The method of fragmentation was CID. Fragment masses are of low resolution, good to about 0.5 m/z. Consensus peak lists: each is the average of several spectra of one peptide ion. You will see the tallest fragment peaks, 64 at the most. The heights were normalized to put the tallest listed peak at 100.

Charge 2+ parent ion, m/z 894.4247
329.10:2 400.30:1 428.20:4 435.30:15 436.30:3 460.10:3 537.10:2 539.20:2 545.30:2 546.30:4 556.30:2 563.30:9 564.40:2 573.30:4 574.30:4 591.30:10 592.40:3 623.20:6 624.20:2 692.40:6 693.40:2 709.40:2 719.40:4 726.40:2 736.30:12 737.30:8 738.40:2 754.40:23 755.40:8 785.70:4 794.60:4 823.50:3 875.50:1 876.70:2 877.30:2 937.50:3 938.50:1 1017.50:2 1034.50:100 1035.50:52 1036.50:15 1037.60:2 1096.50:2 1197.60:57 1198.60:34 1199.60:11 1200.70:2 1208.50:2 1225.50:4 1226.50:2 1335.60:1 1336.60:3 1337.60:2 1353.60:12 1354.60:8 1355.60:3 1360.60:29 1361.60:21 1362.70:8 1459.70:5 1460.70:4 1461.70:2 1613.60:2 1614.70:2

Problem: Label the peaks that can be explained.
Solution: 435.30 -> y3+ +PYR | 563.30 -> y4+ +Q | 692.40 -> y5+ +E | 1034.50 -> y8+ +PNM | 1197.60 -> y9+ +Y | 1360.60 -> y10+ +Y | 1459.70 -> y11+ +V | 794.60 -> y12++ +Q | 428.20 -> b4+ | 591.30 -> b5+ +Y | 754.40 -> b6+ +Y | 1096.50 -> b9+ +PNM | 1225.50 -> b10+ +E | 1353.60 -> b11+ +Q | 545.30 -> y4-H2O+ | 546.30 -> y4-NH3+ | 573.30 -> b5-H2O+ | 574.30 -> b5-NH3+ | 736.30 -> b6-H2O+ | 1208.50 -> b10-NH3+ | 1335.60 -> b11-H2O+ | 1336.60 -> b11-NH3+ | 436.30 -> y3+ M+1 | 564.40 -> y4+ M+1 | 592.40 -> b5+ M+1 | 693.40 -> y5+ M+1 | 755.40 -> b6+ M+1 | 1035.50 -> y8+ M+1 | 1198.60 -> y9+ M+1 | 1226.50 -> b10+ M+1 | 1337.60 -> b11-NH3+ M+1 | 1354.60 -> b11+ M+1 | 1361.60 -> y10+ M+1 | 1460.70 -> y11+ M+1

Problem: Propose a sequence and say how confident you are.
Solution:
1. LSQVYYPNMEQPYR (99%)

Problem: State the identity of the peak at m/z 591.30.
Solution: For m/z 591.30, the assignment is b5+: the first 5 residues (LSQVY), charge 1+.

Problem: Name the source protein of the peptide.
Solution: Alpha-S1-casein (Csn1s1, P02661), residues 200 to 213.

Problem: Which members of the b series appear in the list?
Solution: b4, b5, b6, b9, b10 and b11.